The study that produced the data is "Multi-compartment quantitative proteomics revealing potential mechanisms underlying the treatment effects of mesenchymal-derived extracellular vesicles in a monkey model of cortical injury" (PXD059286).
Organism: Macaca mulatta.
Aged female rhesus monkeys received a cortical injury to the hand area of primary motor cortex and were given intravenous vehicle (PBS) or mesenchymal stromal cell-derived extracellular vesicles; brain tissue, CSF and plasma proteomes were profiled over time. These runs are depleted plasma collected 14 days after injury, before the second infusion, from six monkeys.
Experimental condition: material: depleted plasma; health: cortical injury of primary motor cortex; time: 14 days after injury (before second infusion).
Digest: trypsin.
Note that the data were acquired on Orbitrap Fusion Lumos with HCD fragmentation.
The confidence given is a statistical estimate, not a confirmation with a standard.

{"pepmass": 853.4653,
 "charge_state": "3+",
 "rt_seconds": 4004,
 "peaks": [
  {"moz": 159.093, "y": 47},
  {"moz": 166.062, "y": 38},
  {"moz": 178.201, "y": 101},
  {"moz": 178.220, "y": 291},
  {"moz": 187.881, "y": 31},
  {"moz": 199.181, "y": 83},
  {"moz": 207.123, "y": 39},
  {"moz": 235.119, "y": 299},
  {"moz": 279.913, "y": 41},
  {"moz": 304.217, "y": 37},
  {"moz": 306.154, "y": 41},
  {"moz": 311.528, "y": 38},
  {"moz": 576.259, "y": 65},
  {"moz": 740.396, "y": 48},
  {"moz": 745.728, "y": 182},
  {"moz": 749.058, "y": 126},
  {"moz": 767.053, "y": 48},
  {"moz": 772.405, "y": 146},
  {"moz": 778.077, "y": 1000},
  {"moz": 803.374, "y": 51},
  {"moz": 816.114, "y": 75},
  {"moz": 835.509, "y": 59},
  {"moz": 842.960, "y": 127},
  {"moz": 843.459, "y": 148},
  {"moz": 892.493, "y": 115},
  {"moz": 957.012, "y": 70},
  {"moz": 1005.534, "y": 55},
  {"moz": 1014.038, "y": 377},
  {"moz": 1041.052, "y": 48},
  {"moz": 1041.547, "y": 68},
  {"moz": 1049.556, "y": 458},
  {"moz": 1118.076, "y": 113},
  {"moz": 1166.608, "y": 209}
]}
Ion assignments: {"a2": 199.181, "internal-PHA": 306.154, "y19^3": 745.728, "y20^3": 778.077, "y14^2": 842.960, "y14^2+i": 843.459, "y15^2": 892.493, "y16^2": 957.012, "y17-NH3^2": 1005.534, "y17^2": 1014.038, "y18-NH3^2": 1041.052, "y18-NH3^2+i": 1041.547, "y18^2": 1049.556, "y19^2": 1118.076, "y20^2": 1166.608}
Top hit: LLPHANEVSQKIGENVRELQQR
Match confidence: fairly high, 90%
Monoisotopic mass: 2557.3725 Da | Bond coverage: 7 of 21 | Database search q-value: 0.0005 | Observed mass: 2557.374 Da